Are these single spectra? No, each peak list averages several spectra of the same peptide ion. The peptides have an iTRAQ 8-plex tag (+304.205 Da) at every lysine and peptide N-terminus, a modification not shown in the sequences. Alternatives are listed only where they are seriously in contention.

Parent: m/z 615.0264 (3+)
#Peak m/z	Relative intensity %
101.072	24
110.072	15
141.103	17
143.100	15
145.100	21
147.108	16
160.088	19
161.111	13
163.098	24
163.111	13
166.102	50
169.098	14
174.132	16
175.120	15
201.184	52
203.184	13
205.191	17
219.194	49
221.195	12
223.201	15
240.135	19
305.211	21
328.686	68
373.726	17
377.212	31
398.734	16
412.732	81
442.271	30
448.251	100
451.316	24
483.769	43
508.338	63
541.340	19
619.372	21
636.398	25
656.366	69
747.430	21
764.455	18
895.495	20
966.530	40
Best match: HVDPAAAIQQGK (prob. 99%)
Mods: only the fixed ones
Formula: C67[13C]14H135N23[15N]2O23
Monoisotopic mass: 1842.0573 Da
Taxon: Escherichia coli
Stretches of unproven order: none
Labelled peaks: 451.316: y1 | 508.338: y2 | 636.398: y3 | 764.455: y4 | 442.271: b1 | 541.340: b2 | 656.366: b3 | 328.686: b3++ | 377.212: b4++ | 412.732: b5++ | 895.495: b6 | 448.251: b6++ | 966.530: b7 | 483.769: b7++ | 619.372: y3-NH3 | 747.430: y4-NH3 | 141.103: int PA-CO | 169.098: int PA | 240.135: int PAA | 101.072: Q immonium | 110.072: H immonium | 305.211: cleaved tag

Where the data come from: Taxon: Escherichia coli. The fragments were produced by HCD.